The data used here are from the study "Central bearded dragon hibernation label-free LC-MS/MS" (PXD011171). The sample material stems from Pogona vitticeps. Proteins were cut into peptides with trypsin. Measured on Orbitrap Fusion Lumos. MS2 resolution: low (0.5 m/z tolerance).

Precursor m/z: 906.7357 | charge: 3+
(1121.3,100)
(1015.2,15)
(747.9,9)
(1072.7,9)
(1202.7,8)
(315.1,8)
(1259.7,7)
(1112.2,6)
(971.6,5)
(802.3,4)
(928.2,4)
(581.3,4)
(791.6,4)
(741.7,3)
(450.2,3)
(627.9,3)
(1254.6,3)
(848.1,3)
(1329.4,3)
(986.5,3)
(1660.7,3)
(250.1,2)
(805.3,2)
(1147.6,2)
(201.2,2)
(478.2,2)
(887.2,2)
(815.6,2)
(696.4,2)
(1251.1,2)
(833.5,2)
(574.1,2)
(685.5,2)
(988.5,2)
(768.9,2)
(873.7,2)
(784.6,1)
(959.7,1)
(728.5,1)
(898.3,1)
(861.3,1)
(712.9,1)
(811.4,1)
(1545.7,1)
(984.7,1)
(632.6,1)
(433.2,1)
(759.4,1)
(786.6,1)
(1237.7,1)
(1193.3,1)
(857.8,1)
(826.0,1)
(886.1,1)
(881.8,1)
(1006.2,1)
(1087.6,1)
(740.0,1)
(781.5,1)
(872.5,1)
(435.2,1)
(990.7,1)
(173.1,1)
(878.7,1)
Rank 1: AENYPDSSC[+57.0215]LVIDSAERDDSGVYR - almost certain
Theoretical neutral mass: 2717.1875 Da
Error: -0.8 ppm
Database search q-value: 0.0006
Organism: Pogona vitticeps
Measured neutral mass: 2717.185 Da
Peak labels:
- 1121.3: y20++
- 1015.2: y18++
- 747.9: y20+++
- 1072.7: y19++
- 1202.7: y21++
- 315.1: b3
- 1259.7: y22++
- 1112.2: y20-H2O++
- 971.6: y17++
- 802.3: y21+++
- 928.2: y16++
- 581.3: y5
- 791.6: y14++
- 450.2: a4
- 627.9: y11++
- 1254.6: y11
- 848.1: y15++
- 201.2: b2
- 478.2: b4